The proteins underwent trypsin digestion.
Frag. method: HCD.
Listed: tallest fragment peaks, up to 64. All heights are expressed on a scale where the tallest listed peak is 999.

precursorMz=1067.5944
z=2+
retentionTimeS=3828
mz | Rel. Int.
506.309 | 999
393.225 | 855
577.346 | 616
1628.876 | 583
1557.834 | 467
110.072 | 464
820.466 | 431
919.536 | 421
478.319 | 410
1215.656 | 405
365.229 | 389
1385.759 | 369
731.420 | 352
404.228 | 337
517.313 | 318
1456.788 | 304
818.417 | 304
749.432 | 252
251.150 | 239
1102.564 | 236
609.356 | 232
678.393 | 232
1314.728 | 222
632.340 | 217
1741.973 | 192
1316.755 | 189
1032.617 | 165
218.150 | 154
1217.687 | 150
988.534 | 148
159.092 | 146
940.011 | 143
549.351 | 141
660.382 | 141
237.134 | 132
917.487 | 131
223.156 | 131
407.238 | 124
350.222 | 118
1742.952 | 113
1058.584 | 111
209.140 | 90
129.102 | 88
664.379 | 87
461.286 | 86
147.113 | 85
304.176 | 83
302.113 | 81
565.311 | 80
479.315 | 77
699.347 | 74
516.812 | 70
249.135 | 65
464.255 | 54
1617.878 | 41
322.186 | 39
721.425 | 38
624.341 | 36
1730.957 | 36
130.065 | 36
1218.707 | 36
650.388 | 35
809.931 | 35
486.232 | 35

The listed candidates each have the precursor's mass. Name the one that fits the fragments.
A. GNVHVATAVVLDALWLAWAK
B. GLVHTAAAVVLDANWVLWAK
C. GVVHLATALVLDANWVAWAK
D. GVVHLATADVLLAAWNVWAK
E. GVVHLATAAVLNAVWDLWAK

GVVHLATAAVLNAVWDLWAK (E). Count the b and y ions that match: 5 for A, 15 for B, 15 for C, 16 for D and 31 for E.

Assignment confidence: 99%
Interpreted peaks: 506.31 [b5+]; 393.23 [b4+]; 577.35 [b6+]; 1628.88 [y15+]; 1557.83 [y14+]; 110.07 [immonium H]; 820.47 [b9+]; 919.54 [b10+]; 1215.66 [y10+]; 365.23 [a4+]; 1385.76 [y12+]; 731.42 [b8-H2O+]; 404.23 [y3+]; 517.31 [y4+]; 1456.79 [y13+]; 818.42 [y6+]; 749.43 [b8+]; 251.15 [internal HL]; 1102.56 [y9+]; 609.36 [b13++]; 678.39 [b7+]; 1314.73 [y11+]; 632.34 [y5+]; 1741.97 [y16+]; 1316.76 [b14+]; 1032.62 [b11+]; 218.15 [y2+]; 1217.69 [b13+]; 988.53 [y8+]; 159.09 [immonium W]; 940.01 [y17++]; 549.35 [a6+]; 660.38 [b7-H2O+]; 237.13 [internal VH]; 917.49 [y7+]; 223.16 [internal HL-CO]; 1058.58 [precursor-H2O++]; 209.14 [internal VH-CO]; 129.10 [a2+]; 147.11 [y1+]; 302.11 [internal WD]; 516.81 [b11++]; 1617.88 [b16+]; 322.19 [internal HLA]; 1730.96 [b17+]; 486.23 [internal DLWA]